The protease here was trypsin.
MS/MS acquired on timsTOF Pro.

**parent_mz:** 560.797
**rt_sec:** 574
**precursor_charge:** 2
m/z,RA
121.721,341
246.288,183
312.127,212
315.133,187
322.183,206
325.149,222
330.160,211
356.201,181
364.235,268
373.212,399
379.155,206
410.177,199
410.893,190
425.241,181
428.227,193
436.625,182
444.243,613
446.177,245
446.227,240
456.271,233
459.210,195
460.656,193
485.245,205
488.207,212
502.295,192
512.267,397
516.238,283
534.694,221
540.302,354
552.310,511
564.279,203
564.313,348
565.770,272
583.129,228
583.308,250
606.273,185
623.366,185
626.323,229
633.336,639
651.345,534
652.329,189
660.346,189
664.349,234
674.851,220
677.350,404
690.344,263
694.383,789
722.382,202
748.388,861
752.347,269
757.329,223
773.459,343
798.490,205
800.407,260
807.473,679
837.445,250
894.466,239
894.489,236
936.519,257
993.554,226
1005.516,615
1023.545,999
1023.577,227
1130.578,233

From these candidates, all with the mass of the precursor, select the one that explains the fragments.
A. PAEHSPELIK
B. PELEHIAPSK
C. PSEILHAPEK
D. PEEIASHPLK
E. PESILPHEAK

C fits best.

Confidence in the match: 90%
Peak labels: 364.235 int(ILH) | 373.212 y3+ | 444.243 y4+ | 540.302 b5+ | 564.279 y5-NH3+ | 677.350 b6+ | 694.383 y6+ | 748.388 b7+ | 807.473 y7+ | 936.519 y8+ | 1023.545 y9+